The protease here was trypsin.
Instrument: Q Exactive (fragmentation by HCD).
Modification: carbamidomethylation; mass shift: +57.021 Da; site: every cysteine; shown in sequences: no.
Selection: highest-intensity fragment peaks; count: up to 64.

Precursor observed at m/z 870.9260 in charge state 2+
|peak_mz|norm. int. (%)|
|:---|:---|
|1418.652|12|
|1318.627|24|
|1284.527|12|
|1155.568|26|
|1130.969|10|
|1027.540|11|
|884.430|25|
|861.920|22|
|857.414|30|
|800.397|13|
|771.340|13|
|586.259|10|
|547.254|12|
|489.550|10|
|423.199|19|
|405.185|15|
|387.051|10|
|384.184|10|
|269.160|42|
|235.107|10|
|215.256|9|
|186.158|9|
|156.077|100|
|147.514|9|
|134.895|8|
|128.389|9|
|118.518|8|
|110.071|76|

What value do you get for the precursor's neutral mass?
By the relation M = (m/z − 1.00728) × 2, M is 1739.837 Da.

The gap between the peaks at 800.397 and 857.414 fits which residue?
The spacing of 57.017 matches glycine (G), whose residue mass is 57.021.

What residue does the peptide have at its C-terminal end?
Histidine (H).

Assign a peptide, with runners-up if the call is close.
EGVHYGAGIGPGVYDIH - 99%

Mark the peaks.
156.077 → y1
269.160 → y2
384.184 → y3
547.254 → y4
800.397 → y7
857.414 → y8
1027.540 → y10
1155.568 → y12
1318.627 → y13
423.199 → b4
586.259 → b5
771.340 → b8
884.430 → b9
405.185 → b4-18
861.920 → precursor-18^2+
110.071 → immonium H

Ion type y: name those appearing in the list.
y1, y2, y3, y4, y7, y8, y10, y12 and y13.

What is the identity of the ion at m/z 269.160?
At m/z 269.160: y2, corresponding to the last 2 residues (IH), charge 1+.

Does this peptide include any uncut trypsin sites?
The peptide contains none.